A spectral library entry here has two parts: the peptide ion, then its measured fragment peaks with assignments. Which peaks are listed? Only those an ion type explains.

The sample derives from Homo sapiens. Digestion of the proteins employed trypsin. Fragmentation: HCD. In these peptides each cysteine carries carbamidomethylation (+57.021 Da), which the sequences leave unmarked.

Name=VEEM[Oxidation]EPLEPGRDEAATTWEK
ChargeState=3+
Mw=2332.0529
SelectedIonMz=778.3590
  201.123: 30 = a2
  229.118: 38 = b2
  259.073: 9 = int. EM[Oxidation]-H2O
  276.156: 5 = y2
  277.085: 14 = int. EM[Oxidation]
  340.186: 10 = int. EPL
  358.161: 13 = b3
  388.116: 13 = int. EEM[Oxidation]-H2O
  406.128: 8 = int. EEM[Oxidation]
  505.197: 6 = b4
  634.238: 8 = b5
  680.828: 84 = y12^2+
  702.323: 5 = y18^3+
  745.348: 16 = y13^2+
  757.025: 13 = p-CH4SO^3+
  772.354: 4 = p-H2O^3+
  801.896: 6 = y14^2+
  802.392: 7 = y14^2+ isotope
  850.417: 100 = y15^2+
  906.425: 9 = y16-NH3^2+
  914.940: 31 = y16^2+
  973.420: 8 = b8
  988.457: 20 = y17^2+
  1020.981: 10 = y18-CH4SO^2+
  1043.976: 11 = y18-H2O^2+
  1052.981: 34 = y18^2+
  1108.491: 4 = y19-H2O^2+
  1117.503: 6 = y19^2+
  1360.646: 4 = y12
END
How sure: 99%

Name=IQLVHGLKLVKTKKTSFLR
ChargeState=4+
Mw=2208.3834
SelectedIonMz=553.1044
  110.072: 6 = imm. H
  120.081: 4 = imm. F
  175.119: 5 = y1
  225.123: 7 = b2-NH3
  230.152: 5 = int. KT
  242.150: 39 = b2
  490.796: 5 = y8^2+
  586.040: 54 = y15^3+
  604.385: 5 = y10^2+
  619.057: 9 = y16^3+
  619.393: 20 = y16^3+ isotope
  623.355: 25 = y5
  656.753: 100 = y17^3+
  699.444: 31 = y18^3+
  724.967: 7 = y12^2+
  751.453: 17 = y6
  810.020: 22 = y14^2+
  879.046: 10 = b16-H2O^2+
END
How sure: 99%

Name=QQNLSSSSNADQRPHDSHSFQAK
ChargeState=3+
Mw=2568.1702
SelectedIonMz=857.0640
  200.139: 6 = y2-H2O
  239.113: 14 = b2-H2O
  240.098: 29 = b2-NH3
  257.124: 20 = b2
  346.207: 6 = y3
  353.157: 11 = b3-H2O
  354.140: 92 = b3-NH3
  371.167: 6 = b3
  466.240: 6 = b4-H2O
  467.226: 22 = b4-NH3
  493.278: 5 = y4
  554.258: 19 = b5-NH3
  580.306: 15 = y5
  710.841: 21 = y12-NH3^2+
  719.354: 56 = y12^2+
  804.392: 26 = y7
  851.060: 99 = p-H2O^3+
  874.394: 10 = b16-H2O^2+
  912.923: 12 = y16^2+
  913.422: 16 = y16^2+ isotope
  956.443: 25 = y17^2+
  991.451: 5 = y18-NH3^2+
  999.957: 40 = y18^2+
  1017.462: 6 = b10
  1034.469: 14 = y19-H2O^2+
  1043.471: 100 = y19^2+
  1100.014: 16 = y20^2+
  1114.477: 22 = b11-H2O
  1148.527: 14 = y21-NH3^2+
  1153.538: 12 = y10
  1157.023: 32 = y21^2+
  1157.534: 63 = y21^2+ isotope
END
How sure: 99%

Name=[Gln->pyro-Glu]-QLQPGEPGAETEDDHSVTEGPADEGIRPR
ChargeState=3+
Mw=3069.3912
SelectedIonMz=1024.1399
  155.082: 20 = int. PG
  175.119: 5 = y1
  187.071: 4 = int. GE
  197.129: 11 = a2
  225.124: 9 = b2
  242.151: 7 = int. LQ
  284.124: 79 = int. PGE
  325.187: 5 = a3
  353.182: 33 = b3
  355.162: 6 = int. EPGA
  364.214: 8 = y6^2+
  450.234: 5 = b4
  534.282: 6 = y10^2+
  598.379: 6 = y5
  727.422: 22 = y6
  810.909: 32 = y15^2+
  859.913: 4 = y16-NH3^2+
  868.422: 16 = y16^2+
  981.452: 28 = y18-H2O^2+
  1040.985: 8 = y19^2+
  1041.484: 12 = y19^2+ isotope
  1067.553: 8 = y10
  1105.501: 7 = y20^2+
  1141.020: 7 = y21^2+
  1169.531: 11 = y22^2+
  1209.054: 12 = y23-H2O^2+
  1209.553: 23 = y23-NH3^2+
  1218.058: 100 = y23^2+
  1351.103: 7 = y26-NH3^2+
  1359.618: 23 = y26^2+
END
How sure: 99%

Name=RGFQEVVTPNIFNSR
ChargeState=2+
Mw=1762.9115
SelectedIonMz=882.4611
  112.087: 6 = imm. R-NH3
  120.081: 8 = imm. F
  157.108: 7 = y1-H2O
  158.092: 4 = y1-NH3
  175.118: 15 = y1
  197.103: 4 = b2-NH3
  212.102: 7 = int. PN
  245.123: 6 = y2-NH3
  262.117: 3 = int. FN
  262.150: 5 = y2
  325.187: 5 = int. PNI
  359.165: 7 = y3-NH3
  376.190: 2 = y3
  506.234: 4 = y4-NH3
  523.261: 4 = y4
  590.304: 6 = a5
  601.270: 8 = b5-NH3
  618.295: 13 = b5
  700.339: 4 = b6-NH3
  717.366: 6 = b6
  788.436: 4 = a7
  799.406: 4 = b7-NH3
  816.432: 13 = b7
  830.416: 5 = y7-NH3
  847.441: 15 = y7
  873.455: 18 = p-H2O^2+
  873.948: 100 = p-NH3^2+
  889.487: 4 = a8
  899.467: 4 = b8-H2O
  900.460: 4 = b8-NH3
  917.481: 23 = b8
  931.463: 3 = y8-NH3
  948.487: 10 = y8
  1047.553: 11 = y9
  1128.577: 15 = b10
  1146.622: 12 = y10
  1213.663: 8 = a11
  1241.660: 10 = b11
  1275.660: 5 = y11
  1360.727: 3 = a12
  1388.728: 4 = b12
  1389.725: 5 = b12 isotope
  1502.778: 3 = b13
  1589.804: 3 = b14
  1607.807: 8 = y14
END
How sure: 99%